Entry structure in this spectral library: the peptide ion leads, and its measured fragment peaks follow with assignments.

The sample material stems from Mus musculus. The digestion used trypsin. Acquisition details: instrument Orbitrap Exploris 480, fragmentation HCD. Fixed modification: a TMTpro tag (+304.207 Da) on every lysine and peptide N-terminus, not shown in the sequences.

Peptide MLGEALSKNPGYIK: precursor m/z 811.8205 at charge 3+
m/z: 230.170, h: 486
m/z: 232.177, h: 95
m/z: 233.181, h: 126
m/z: 305.214, h: 351, annotation: tag ion
m/z: 318.145, h: 100, annotation: int. PGY
m/z: 388.288, h: 195
m/z: 408.260, h: 148, annotation: a1
m/z: 419.257, h: 282
m/z: 436.255, h: 536, annotation: b1
m/z: 451.320, h: 779, annotation: y1
m/z: 504.347, h: 90
m/z: 532.343, h: 205
m/z: 549.340, h: 246, annotation: b2
m/z: 564.405, h: 303, annotation: y2
m/z: 565.364, h: 113
m/z: 606.362, h: 105, annotation: b3
m/z: 634.386, h: 73, annotation: int. SKN
m/z: 666.413, h: 166
m/z: 695.407, h: 243
m/z: 705.939, h: 73, annotation: y7-NH3++
m/z: 707.410, h: 75, annotation: a4
m/z: 719.934, h: 136, annotation: b8++
m/z: 727.469, h: 176, annotation: y3
m/z: 735.405, h: 344, annotation: b4
m/z: 757.964, h: 73, annotation: y8++
m/z: 762.959, h: 98
m/z: 776.454, h: 61
m/z: 776.957, h: 393, annotation: b9++
m/z: 779.497, h: 108
m/z: 784.490, h: 147, annotation: y4
m/z: 806.442, h: 367, annotation: b5
m/z: 815.482, h: 57
m/z: 842.476, h: 176
m/z: 843.479, h: 213
m/z: 853.994, h: 94, annotation: b11++
m/z: 880.541, h: 88
m/z: 881.544, h: 1000, annotation: y5
m/z: 919.527, h: 263, annotation: b6
m/z: 921.528, h: 112
m/z: 926.565, h: 59
m/z: 927.568, h: 122
m/z: 935.527, h: 108, annotation: b12++
m/z: 955.559, h: 67
m/z: 956.563, h: 150
m/z: 995.587, h: 225, annotation: y6
m/z: 1004.573, h: 74
m/z: 1006.558, h: 119, annotation: b7
m/z: 1023.585, h: 94
m/z: 1057.610, h: 72
m/z: 1090.632, h: 85
m/z: 1117.657, h: 67
m/z: 1131.149, h: 61
m/z: 1136.160, h: 89
m/z: 1138.661, h: 106
m/z: 1391.767, h: 61
m/z: 1396.776, h: 69
m/z: 1397.784, h: 134
m/z: 1460.830, h: 122
m/z: 1461.830, h: 181
m/z: 1552.907, h: 69, annotation: b9
m/z: 2109.169, h: 61
m/z: 2119.167, h: 57
m/z: 2123.205, h: 88
m/z: 2125.194, h: 78
Confidence: 0.99

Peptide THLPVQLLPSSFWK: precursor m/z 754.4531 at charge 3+
m/z: 101.072, h: 74, annotation: immonium Q
m/z: 110.072, h: 48, annotation: immonium H
m/z: 120.081, h: 54, annotation: immonium F
m/z: 157.098, h: 49, annotation: int. PS-CO
m/z: 159.092, h: 29, annotation: immonium W
m/z: 167.082, h: 28, annotation: int. PS-H2O
m/z: 169.134, h: 214, annotation: int. PV-CO
m/z: 185.093, h: 53, annotation: int. PS
m/z: 197.129, h: 140, annotation: int. PV
m/z: 207.114, h: 18
m/z: 211.145, h: 19, annotation: int. LP
m/z: 214.156, h: 104, annotation: int. QL-CO
m/z: 230.171, h: 65
m/z: 242.150, h: 38, annotation: int. QL
m/z: 254.114, h: 69, annotation: int. PSS-H2O
m/z: 258.167, h: 60
m/z: 272.125, h: 45, annotation: int. PSS
m/z: 272.165, h: 172, annotation: b2++
m/z: 297.192, h: 26
m/z: 305.215, h: 66, annotation: tag ion
m/z: 314.709, h: 30
m/z: 325.188, h: 445, annotation: int. PVQ
m/z: 328.707, h: 359, annotation: b3++
m/z: 355.235, h: 19, annotation: int. QLL
m/z: 363.236, h: 19
m/z: 377.234, h: 193, annotation: b4++
m/z: 388.288, h: 35
m/z: 391.198, h: 43
m/z: 401.183, h: 24
m/z: 406.263, h: 122, annotation: b1
m/z: 410.277, h: 38
m/z: 412.770, h: 116
m/z: 419.193, h: 27, annotation: int. PSSF
m/z: 426.768, h: 413, annotation: b5++
m/z: 435.281, h: 118
m/z: 438.272, h: 106, annotation: int. LPVQ
m/z: 451.321, h: 375, annotation: y1
m/z: 476.800, h: 160
m/z: 490.296, h: 27
m/z: 490.798, h: 730, annotation: b6++
m/z: 499.297, h: 26
m/z: 515.328, h: 76, annotation: a2
m/z: 525.312, h: 72, annotation: b2-H2O
m/z: 528.298, h: 66, annotation: y6++
m/z: 533.343, h: 46
m/z: 542.319, h: 23
m/z: 543.323, h: 650, annotation: b2
m/z: 547.340, h: 163, annotation: b7++
m/z: 577.279, h: 42
m/z: 612.382, h: 20
m/z: 628.412, h: 221, annotation: a3
m/z: 637.402, h: 318, annotation: y2
m/z: 655.406, h: 29
m/z: 656.408, h: 1000, annotation: b3
m/z: 784.471, h: 109, annotation: y3
m/z: 824.534, h: 31, annotation: a5
m/z: 826.424, h: 23
m/z: 852.529, h: 102, annotation: b5
m/z: 871.503, h: 121, annotation: y4
m/z: 958.535, h: 98, annotation: y5
m/z: 980.589, h: 79, annotation: b6
m/z: 1037.578, h: 21, annotation: y6-H2O
m/z: 1055.588, h: 360, annotation: y6
m/z: 1093.674, h: 44, annotation: b7
Confidence: 0.99

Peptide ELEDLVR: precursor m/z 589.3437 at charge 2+
m/z: 102.056, h: 50, annotation: immonium E
m/z: 110.072, h: 218
m/z: 112.088, h: 93, annotation: immonium R-NH3
m/z: 115.087, h: 47
m/z: 116.071, h: 83
m/z: 120.081, h: 105
m/z: 136.076, h: 41
m/z: 142.098, h: 51
m/z: 157.109, h: 51, annotation: y1-H2O
m/z: 158.093, h: 156, annotation: y1-NH3
m/z: 175.119, h: 952, annotation: y1
m/z: 185.166, h: 81, annotation: int. LV-CO
m/z: 213.160, h: 41, annotation: int. LV
m/z: 215.139, h: 33, annotation: int. LE-CO
m/z: 229.119, h: 45, annotation: int. DL
m/z: 230.171, h: 96
m/z: 233.181, h: 52
m/z: 243.134, h: 46, annotation: int. LE
m/z: 245.077, h: 45, annotation: int. ED
m/z: 246.157, h: 33
m/z: 257.162, h: 146, annotation: y2-NH3
m/z: 274.188, h: 62, annotation: y2
m/z: 294.676, h: 29
m/z: 305.215, h: 105, annotation: tag ion
m/z: 340.151, h: 17, annotation: int. LED-H2O
m/z: 358.161, h: 164, annotation: int. LED
m/z: 370.246, h: 52, annotation: y3-NH3
m/z: 387.272, h: 1000, annotation: y3
m/z: 406.263, h: 39, annotation: a1
m/z: 418.299, h: 31
m/z: 434.258, h: 217, annotation: b1
m/z: 443.251, h: 28
m/z: 447.719, h: 34
m/z: 451.321, h: 71
m/z: 461.233, h: 22
m/z: 469.194, h: 33
m/z: 471.246, h: 34, annotation: int. LEDL
m/z: 485.274, h: 64, annotation: y4-NH3
m/z: 502.300, h: 317, annotation: y4
m/z: 547.343, h: 123, annotation: b2
m/z: 631.343, h: 34, annotation: y5
m/z: 648.391, h: 31, annotation: a3
m/z: 676.386, h: 108, annotation: b3
m/z: 744.428, h: 292, annotation: y6
m/z: 760.450, h: 29
m/z: 791.414, h: 851, annotation: b4
m/z: 876.503, h: 57, annotation: a5
m/z: 904.497, h: 194, annotation: b5
m/z: 930.494, h: 61
m/z: 945.504, h: 40
m/z: 948.515, h: 102
m/z: 999.517, h: 109
m/z: 1002.527, h: 47
m/z: 1003.525, h: 93
m/z: 1004.531, h: 119
m/z: 1005.536, h: 181
m/z: 1015.547, h: 104
m/z: 1016.543, h: 459
m/z: 1017.543, h: 483
m/z: 1020.553, h: 479
m/z: 1021.556, h: 562
m/z: 1022.560, h: 722
m/z: 1048.544, h: 27
m/z: 1049.550, h: 54
Confidence: 0.99

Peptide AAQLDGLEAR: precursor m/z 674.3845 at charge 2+
m/z: 102.056, h: 18, annotation: immonium E
m/z: 110.072, h: 45
m/z: 112.087, h: 32, annotation: immonium R-NH3
m/z: 114.067, h: 28
m/z: 115.087, h: 22
m/z: 116.071, h: 37
m/z: 143.118, h: 25, annotation: int. GL-CO
m/z: 158.093, h: 73, annotation: y1-NH3
m/z: 171.113, h: 32, annotation: int. GL
m/z: 175.119, h: 235, annotation: y1
m/z: 200.104, h: 28, annotation: int. AQ
m/z: 229.130, h: 47, annotation: y2-NH3
m/z: 230.171, h: 17
m/z: 232.177, h: 24
m/z: 233.181, h: 30
m/z: 233.187, h: 11
m/z: 246.156, h: 390, annotation: y2
m/z: 286.140, h: 36, annotation: int. LDG
m/z: 300.156, h: 30, annotation: int. GLE
m/z: 305.215, h: 25, annotation: tag ion
m/z: 340.162, h: 32
m/z: 348.258, h: 28, annotation: a1
m/z: 358.174, h: 19, annotation: y3-NH3
m/z: 375.200, h: 16, annotation: y3
m/z: 376.252, h: 91, annotation: b1
m/z: 397.172, h: 15
m/z: 397.185, h: 17
m/z: 414.199, h: 11, annotation: int. QLDG
m/z: 447.289, h: 60, annotation: b2
m/z: 488.284, h: 16, annotation: y4
m/z: 527.295, h: 27, annotation: y5-H2O
m/z: 528.279, h: 24, annotation: y5-NH3
m/z: 545.306, h: 1000, annotation: y5
m/z: 547.356, h: 19, annotation: a3
m/z: 575.350, h: 126, annotation: b3
m/z: 630.358, h: 22
m/z: 642.324, h: 23, annotation: y6-H2O
m/z: 643.306, h: 26, annotation: y6-NH3
m/z: 660.333, h: 47, annotation: y6
m/z: 688.433, h: 42, annotation: b4
m/z: 773.417, h: 36, annotation: y7
m/z: 803.461, h: 117, annotation: b5
m/z: 860.483, h: 139, annotation: b6
m/z: 901.475, h: 20, annotation: y8
m/z: 945.572, h: 18, annotation: a7
m/z: 972.513, h: 80, annotation: y9
m/z: 973.568, h: 19, annotation: b7
m/z: 1043.547, h: 20
m/z: 1097.560, h: 10
m/z: 1098.559, h: 17
m/z: 1102.609, h: 25, annotation: b8
m/z: 1115.586, h: 37
m/z: 1168.601, h: 37
m/z: 1169.599, h: 104
m/z: 1185.625, h: 123
m/z: 1186.623, h: 499
m/z: 1187.623, h: 581
m/z: 1192.638, h: 27
m/z: 1214.616, h: 23
m/z: 1215.613, h: 26
m/z: 1217.620, h: 30
Confidence: 0.99

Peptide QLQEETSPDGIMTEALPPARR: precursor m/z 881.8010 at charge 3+
m/z: 112.087, h: 43, annotation: immonium R-NH3
m/z: 136.076, h: 54
m/z: 175.120, h: 310, annotation: y1
m/z: 212.104, h: 38
m/z: 213.088, h: 43, annotation: int. PD
m/z: 230.171, h: 36
m/z: 270.109, h: 54, annotation: int. PDG
m/z: 298.686, h: 141, annotation: y5++
m/z: 302.135, h: 42, annotation: int. TEA
m/z: 305.214, h: 41, annotation: tag ion
m/z: 355.198, h: 47
m/z: 363.199, h: 113
m/z: 380.230, h: 54
m/z: 383.193, h: 51, annotation: int. PDGI
m/z: 390.746, h: 58, annotation: y7++
m/z: 405.278, h: 40, annotation: a1
m/z: 422.252, h: 134, annotation: int. PPAR
m/z: 433.274, h: 258, annotation: b1
m/z: 440.263, h: 70
m/z: 482.284, h: 38, annotation: y4-NH3
m/z: 499.312, h: 38, annotation: y4
m/z: 514.235, h: 34, annotation: int. PDGIM
m/z: 519.305, h: 35
m/z: 536.333, h: 47
m/z: 546.359, h: 169, annotation: b2
m/z: 554.343, h: 43
m/z: 571.313, h: 67, annotation: y10++
m/z: 579.338, h: 303, annotation: y5-NH3
m/z: 596.365, h: 276, annotation: y5
m/z: 656.366, h: 1000, annotation: y12++
m/z: 662.371, h: 42
m/z: 674.419, h: 198, annotation: b3
m/z: 690.877, h: 49
m/z: 692.422, h: 45, annotation: y6-NH3
m/z: 705.364, h: 33, annotation: y13-NH3++
m/z: 709.449, h: 44, annotation: y6
m/z: 713.880, h: 78, annotation: y13++
m/z: 762.406, h: 101, annotation: y14++
m/z: 763.461, h: 58, annotation: y7-NH3
m/z: 780.487, h: 67, annotation: y7
m/z: 803.462, h: 164, annotation: b4
m/z: 821.416, h: 36
m/z: 856.447, h: 49, annotation: y16++
m/z: 932.505, h: 169, annotation: b5
m/z: 993.552, h: 49, annotation: y9-NH3
m/z: 1010.577, h: 59, annotation: y9
m/z: 1015.540, h: 35, annotation: b6-H2O
m/z: 1033.553, h: 135, annotation: b6
m/z: 1102.575, h: 83, annotation: b7-H2O
m/z: 1106.062, h: 42, annotation: y20++
m/z: 1120.585, h: 147, annotation: b7
m/z: 1124.594, h: 48, annotation: y10-NH3
m/z: 1137.613, h: 80
m/z: 1141.619, h: 40, annotation: y10
m/z: 1155.624, h: 99
m/z: 1233.120, h: 51
m/z: 1241.129, h: 41
m/z: 1241.627, h: 100
m/z: 1294.698, h: 92, annotation: y12-NH3
m/z: 1311.725, h: 231, annotation: y12
m/z: 1332.664, h: 96, annotation: b9
m/z: 1367.708, h: 34
m/z: 1409.727, h: 46, annotation: y13-NH3
m/z: 1506.780, h: 50, annotation: y14-NH3
Confidence: 0.99

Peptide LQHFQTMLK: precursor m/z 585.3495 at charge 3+
m/z: 101.072, h: 49, annotation: immonium Q
m/z: 104.053, h: 16, annotation: immonium M
m/z: 110.072, h: 949, annotation: immonium H
m/z: 120.081, h: 341, annotation: immonium F
m/z: 157.098, h: 20
m/z: 165.103, h: 47
m/z: 175.119, h: 36
m/z: 212.103, h: 26, annotation: int. QT-H2O
m/z: 221.104, h: 21
m/z: 230.114, h: 21, annotation: int. QT
m/z: 230.171, h: 103
m/z: 233.181, h: 25
m/z: 249.099, h: 34
m/z: 257.140, h: 31, annotation: int. HF-CO
m/z: 259.108, h: 17
m/z: 266.125, h: 16, annotation: int. QH
m/z: 273.682, h: 16
m/z: 276.135, h: 44, annotation: int. FQ
m/z: 285.135, h: 42, annotation: int. HF
m/z: 305.214, h: 93, annotation: tag ion
m/z: 319.701, h: 33
m/z: 320.217, h: 20
m/z: 328.215, h: 86
m/z: 341.710, h: 22
m/z: 342.212, h: 397, annotation: b3++
m/z: 359.172, h: 38, annotation: int. FQT-H2O
m/z: 377.183, h: 19, annotation: int. FQT
m/z: 388.288, h: 34
m/z: 390.304, h: 69, annotation: a1
m/z: 395.183, h: 24
m/z: 401.749, h: 64
m/z: 413.194, h: 27, annotation: int. QHF
m/z: 415.746, h: 114, annotation: b4++
m/z: 418.299, h: 289, annotation: b1
m/z: 424.260, h: 48
m/z: 435.326, h: 64
m/z: 450.318, h: 23
m/z: 451.320, h: 323, annotation: y1
m/z: 465.778, h: 24
m/z: 479.776, h: 118, annotation: b5++
m/z: 491.315, h: 20
m/z: 508.287, h: 38
m/z: 518.363, h: 71, annotation: a2
m/z: 521.295, h: 148, annotation: b6-H2O++
m/z: 527.270, h: 27
m/z: 530.300, h: 33, annotation: b6++
m/z: 545.356, h: 45
m/z: 546.359, h: 1000, annotation: b2
m/z: 563.404, h: 18
m/z: 564.405, h: 231, annotation: y2
m/z: 590.385, h: 30
m/z: 655.423, h: 108, annotation: a3
m/z: 683.418, h: 238, annotation: b3
m/z: 689.453, h: 30
m/z: 695.446, h: 131, annotation: y3
m/z: 778.482, h: 16, annotation: y4-H2O
m/z: 784.410, h: 19
m/z: 796.495, h: 138, annotation: y4
m/z: 802.492, h: 25, annotation: a4
m/z: 830.487, h: 42, annotation: b4
m/z: 906.544, h: 16, annotation: y5-H2O
m/z: 907.527, h: 52, annotation: y5-NH3
m/z: 924.554, h: 43, annotation: y5
m/z: 1071.621, h: 24, annotation: y6
Confidence: 0.99